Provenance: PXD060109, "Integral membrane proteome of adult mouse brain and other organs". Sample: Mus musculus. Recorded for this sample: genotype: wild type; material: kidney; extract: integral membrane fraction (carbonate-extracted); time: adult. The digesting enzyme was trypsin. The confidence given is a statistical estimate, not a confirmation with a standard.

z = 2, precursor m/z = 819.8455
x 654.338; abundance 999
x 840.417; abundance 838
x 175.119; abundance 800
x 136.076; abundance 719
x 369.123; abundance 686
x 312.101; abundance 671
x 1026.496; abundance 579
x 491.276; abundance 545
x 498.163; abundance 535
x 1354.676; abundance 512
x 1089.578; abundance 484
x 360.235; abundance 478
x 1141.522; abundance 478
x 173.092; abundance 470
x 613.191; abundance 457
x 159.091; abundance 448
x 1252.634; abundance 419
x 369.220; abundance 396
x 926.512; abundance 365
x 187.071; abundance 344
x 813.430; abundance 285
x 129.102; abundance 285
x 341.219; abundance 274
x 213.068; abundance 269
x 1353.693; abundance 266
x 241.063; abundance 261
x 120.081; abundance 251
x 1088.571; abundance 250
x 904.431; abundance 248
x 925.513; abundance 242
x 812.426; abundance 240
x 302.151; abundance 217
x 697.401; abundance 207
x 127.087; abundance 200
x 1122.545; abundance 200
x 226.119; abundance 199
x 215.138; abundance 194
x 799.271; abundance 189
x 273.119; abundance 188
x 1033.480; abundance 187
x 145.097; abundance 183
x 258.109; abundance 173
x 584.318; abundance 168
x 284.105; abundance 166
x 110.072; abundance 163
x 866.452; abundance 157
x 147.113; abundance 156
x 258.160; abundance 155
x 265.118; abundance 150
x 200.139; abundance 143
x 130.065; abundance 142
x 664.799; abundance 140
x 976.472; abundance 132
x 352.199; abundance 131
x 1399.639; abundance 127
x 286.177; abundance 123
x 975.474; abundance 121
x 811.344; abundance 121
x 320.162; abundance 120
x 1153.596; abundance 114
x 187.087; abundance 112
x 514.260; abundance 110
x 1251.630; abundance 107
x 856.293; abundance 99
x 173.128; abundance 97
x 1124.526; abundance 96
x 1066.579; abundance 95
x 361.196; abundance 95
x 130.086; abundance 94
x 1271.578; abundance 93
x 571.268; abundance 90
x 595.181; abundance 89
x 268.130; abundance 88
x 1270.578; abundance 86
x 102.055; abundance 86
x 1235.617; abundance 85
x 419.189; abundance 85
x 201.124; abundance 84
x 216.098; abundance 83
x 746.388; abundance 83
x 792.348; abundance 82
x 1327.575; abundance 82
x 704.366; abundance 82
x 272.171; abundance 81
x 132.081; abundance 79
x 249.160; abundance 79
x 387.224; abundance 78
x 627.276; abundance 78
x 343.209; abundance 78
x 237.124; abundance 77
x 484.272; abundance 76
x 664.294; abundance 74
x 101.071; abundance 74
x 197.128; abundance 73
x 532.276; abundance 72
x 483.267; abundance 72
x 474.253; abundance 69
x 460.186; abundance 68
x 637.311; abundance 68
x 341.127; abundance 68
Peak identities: 175.119 [y1], 360.235 [y3], 491.276 [y4], 654.338 [y5], 840.417 [y6], 1026.496 [y7], 1141.522 [y8], 571.268 [y8²⁺], 1327.575 [y10], 664.294 [y10²⁺], 241.063 [b2], 312.101 [b3], 369.123 [b4], 498.163 [b5], 613.191 [b6], 799.271 [b7], 343.209 [y3-NH3], 474.253 [y4-NH3], 637.311 [y5-NH3], 627.276 [y9-NH3²⁺], 595.181 [b6-H2O], 213.068 [a2], 284.105 [a3], 341.127 [a4], 187.071 [int. GE], 226.119 [int. PAG], 258.109 [int. AGE], 102.055 [imm. E], 136.076 [imm. Y], 159.091 [imm. W]
Peptide candidates:
1) C[Pyro-carbamidomethyl]PAGEDWWYMGKR (prob. 0.75)
2) something unlisted (prob. 0.25)